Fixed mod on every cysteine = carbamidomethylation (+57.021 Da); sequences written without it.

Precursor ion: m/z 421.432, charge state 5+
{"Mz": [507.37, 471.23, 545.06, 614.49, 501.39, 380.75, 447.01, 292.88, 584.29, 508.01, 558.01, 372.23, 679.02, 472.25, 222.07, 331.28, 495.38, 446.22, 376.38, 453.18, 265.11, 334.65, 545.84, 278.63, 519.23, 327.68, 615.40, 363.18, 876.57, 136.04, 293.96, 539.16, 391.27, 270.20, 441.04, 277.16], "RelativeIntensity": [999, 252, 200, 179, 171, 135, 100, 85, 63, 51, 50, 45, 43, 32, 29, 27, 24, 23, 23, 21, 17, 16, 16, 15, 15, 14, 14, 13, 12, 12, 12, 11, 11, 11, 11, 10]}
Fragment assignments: 331.28 (y_5++) | 501.39 (y_8++ +QT[Dehydrated]E) | 558.01 (y_9++ +I) | 614.49 (y_10++ +L) | 679.02 (y_11++ +E) | 507.37 (y_12+++ +Y) | 545.06 (y_13+++ +I) | 372.23 (b_3 +KQD) | 471.23 (b_4 +V) | 584.29 (b_5 +I) | 292.88 (b_5++) | 495.38 (b_8++ +YEL) | 447.01 (y_11-H2O+++) | 472.25 (b_4 iso1)
Proposed sequence: KQDVIYELIQT[Dehydrated]ELHHVR
Certainty: about even
Alternative assignments: KQDVIYELIQTE[Dehydrated]LHHVR (less likely)
Positional isomers that this scan does not fully resolve.
Measured neutral mass: 2102.124 Da

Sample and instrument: Organisms in this study: Mus musculus and Rattus norvegicus. Sample details: material: brain membrane fraction; genotype: NRX3 knockout; treatment: affinity purification with anti-NRX3; method: Orbitrap Elite, CID top10. The peptides result from digestion with trypsin. Fragment ions were generated by CID. Fragment tolerance: 0.5 m/z.